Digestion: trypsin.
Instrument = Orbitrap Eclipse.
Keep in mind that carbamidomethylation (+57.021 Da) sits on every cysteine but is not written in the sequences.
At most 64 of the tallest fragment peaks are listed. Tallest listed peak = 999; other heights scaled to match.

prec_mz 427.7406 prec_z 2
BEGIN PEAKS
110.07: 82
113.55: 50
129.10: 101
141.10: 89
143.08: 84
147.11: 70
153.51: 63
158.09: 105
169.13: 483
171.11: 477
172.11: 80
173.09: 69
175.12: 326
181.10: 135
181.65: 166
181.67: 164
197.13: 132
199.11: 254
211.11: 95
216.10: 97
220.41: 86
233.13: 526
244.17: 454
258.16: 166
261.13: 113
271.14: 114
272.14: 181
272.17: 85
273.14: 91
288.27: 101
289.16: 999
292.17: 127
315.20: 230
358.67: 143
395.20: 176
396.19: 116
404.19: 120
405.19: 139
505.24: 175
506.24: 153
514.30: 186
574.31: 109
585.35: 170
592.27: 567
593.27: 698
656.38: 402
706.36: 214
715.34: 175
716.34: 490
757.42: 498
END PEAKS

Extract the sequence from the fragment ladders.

The precursor ion (m/z 427.7406, charge 2+) has a neutral mass of 853.467 Da.

y-ion series, C-terminus onward, starting at 19.018 (water plus a proton):
y1 147.11: +128.09 = K
y2 244.17: +97.06 = P
y3 315.20: +71.03 = A
y5 514.30: +199.10 = maybe A + Q; order not shown
y7 656.38: +142.08 = tentatively A + A
y8 757.42: +101.04 = T
End of the y ladder to MH+: 97.05 = P

Partial sequence: PT{142.08}{199.10}APK.

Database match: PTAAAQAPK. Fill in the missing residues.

AA accounts for the 142.08 gap (calc. 142.074).
AQ accounts for the 199.10 gap (calc. 199.096).
The whole peptide comes to 853.466 Da, against 853.467 measured.

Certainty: 99%
Explained peaks:
* 129.10 = y1-18
* 147.11 = y1
* 171.11 = a2
* 172.11 = a2 iso1
* 181.10 = b2-18
* 199.11 = b2
* 244.17 = y2
* 315.20 = y3
* 514.30 = y5
* 656.38 = y7
* 757.42 = y8